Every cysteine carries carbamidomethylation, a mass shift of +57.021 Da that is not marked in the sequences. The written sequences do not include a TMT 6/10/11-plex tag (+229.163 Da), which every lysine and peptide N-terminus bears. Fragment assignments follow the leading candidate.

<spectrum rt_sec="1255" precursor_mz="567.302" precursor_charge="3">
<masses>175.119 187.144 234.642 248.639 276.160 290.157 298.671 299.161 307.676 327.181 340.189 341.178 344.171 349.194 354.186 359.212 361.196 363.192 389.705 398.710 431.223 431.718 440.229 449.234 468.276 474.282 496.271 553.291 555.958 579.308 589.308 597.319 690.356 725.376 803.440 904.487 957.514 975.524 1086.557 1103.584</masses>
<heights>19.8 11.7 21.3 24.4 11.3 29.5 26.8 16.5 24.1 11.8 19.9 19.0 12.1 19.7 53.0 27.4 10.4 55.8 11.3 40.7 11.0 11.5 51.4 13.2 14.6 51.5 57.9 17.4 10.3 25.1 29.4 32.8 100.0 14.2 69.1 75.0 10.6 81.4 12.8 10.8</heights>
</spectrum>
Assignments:
- 175.12: y1 +R
- 361.20: y2 +W
- 474.28: y3 +I
- 589.31: y4 +D
- 690.36: y5 +T
- 803.44: y6 +L
- 904.49: y7 +T
- 975.52: y8 +A
- 1103.58: y9 +Q
- 359.21: b1 +E
- 496.27: b2 +H
- 248.64: b2^2+
- 597.32: b3 +T
- 299.16: b3^2+
- 725.38: b4 +Q
- 363.19: b4^2+
- 398.71: b5^2+ +A
- 449.23: b6^2+ +T
- 344.17: y2-NH3
- 957.51: y8-H2O
- 1086.56: y9-NH3
- 579.31: b3-H2O
- 290.16: b3-H2O^2+
- 354.19: b4-H2O^2+
- 389.71: b5-H2O^2+
- 440.23: b6-H2O^2+
- 468.28: a2
Likeliest peptide: EHTQATLTDIWR - 99%
PTMs: only the fixed ones; Elemental formula: C72[13C]4H119N20[15N]O23; Theoretical neutral mass: 1698.8892 Da; Protein match: Actin-related protein 2/3 complex subunit 5 (CTHT_0005540, G0RY60); Residues: 6-17; Precursor neutral mass: 1698.884 Da; Order not fixed by the main ion series: none

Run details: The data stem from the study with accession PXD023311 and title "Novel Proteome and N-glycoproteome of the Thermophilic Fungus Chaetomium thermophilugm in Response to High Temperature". Species of origin: Thermochaetoides thermophila. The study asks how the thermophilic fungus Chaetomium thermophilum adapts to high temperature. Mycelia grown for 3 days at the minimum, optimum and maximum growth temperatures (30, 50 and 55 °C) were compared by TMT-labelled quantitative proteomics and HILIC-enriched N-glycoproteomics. The sample: strain: CGMCC 3.17990; material: mycelium; medium: CCM medium; time: 3 days growth; temperature: 30, 50 and 55 °C mixed in one TMT set; fraction: 18. Proteins were subjected to digestion with trypsin. The instrument was Q Exactive Plus, and the fragmentation method was HCD.